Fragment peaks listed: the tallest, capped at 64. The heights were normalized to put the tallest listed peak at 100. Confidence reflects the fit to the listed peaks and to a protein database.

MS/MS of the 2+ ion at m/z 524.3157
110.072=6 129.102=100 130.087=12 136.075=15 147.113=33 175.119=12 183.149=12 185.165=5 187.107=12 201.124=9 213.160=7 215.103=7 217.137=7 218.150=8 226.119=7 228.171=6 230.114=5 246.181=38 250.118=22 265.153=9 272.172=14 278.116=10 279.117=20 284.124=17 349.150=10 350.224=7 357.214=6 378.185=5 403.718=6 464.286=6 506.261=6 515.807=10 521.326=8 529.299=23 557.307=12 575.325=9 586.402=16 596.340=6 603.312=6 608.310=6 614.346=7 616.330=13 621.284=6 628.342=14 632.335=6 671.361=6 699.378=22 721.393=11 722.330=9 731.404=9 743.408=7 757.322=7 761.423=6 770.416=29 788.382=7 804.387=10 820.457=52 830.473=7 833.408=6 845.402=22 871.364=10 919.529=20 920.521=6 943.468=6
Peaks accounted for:
ion	m/z
y1-H2O	129.102
y7	820.457
y1	147.113
y8	919.529
y1-NH3	130.087
y6	721.393
parent-NH3 2+	515.807
y2-NH3	201.124
b6	731.404
y5-H2O	575.325
y2	218.150
b7	830.473
b2	228.171
y4	464.286
Peptide: KVVQEFVAK
How sure: very strong
Mods: none | Formula: C49H82N12O13 | Calculated monoisotopic mass: 1046.6124 Da | Cleavages seen: 7 of 8 | From protein: NAD kinase (nadK, F0RD64) | Protein positions: 111-119 | Organism: Cellulophaga lytica | Neutral mass: 1046.617 Da | Order not fixed by the main ion series: Q4-E5

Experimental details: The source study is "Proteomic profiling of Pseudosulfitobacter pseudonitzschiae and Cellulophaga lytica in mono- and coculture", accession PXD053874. Organisms in this study: Cellulophaga lytica and Pseudosulfitobacter pseudonitzschiae. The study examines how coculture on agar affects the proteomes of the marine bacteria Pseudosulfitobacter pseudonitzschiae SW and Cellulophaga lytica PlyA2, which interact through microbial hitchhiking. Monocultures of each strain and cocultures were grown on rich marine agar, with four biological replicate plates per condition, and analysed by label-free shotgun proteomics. Conditions of this sample: material: cells from agar colonies; medium: RMAR agar (1.2% agar). Proteins were digested with trypsin. Which instrument and fragmentation? Orbitrap Exploris 480 and HCD.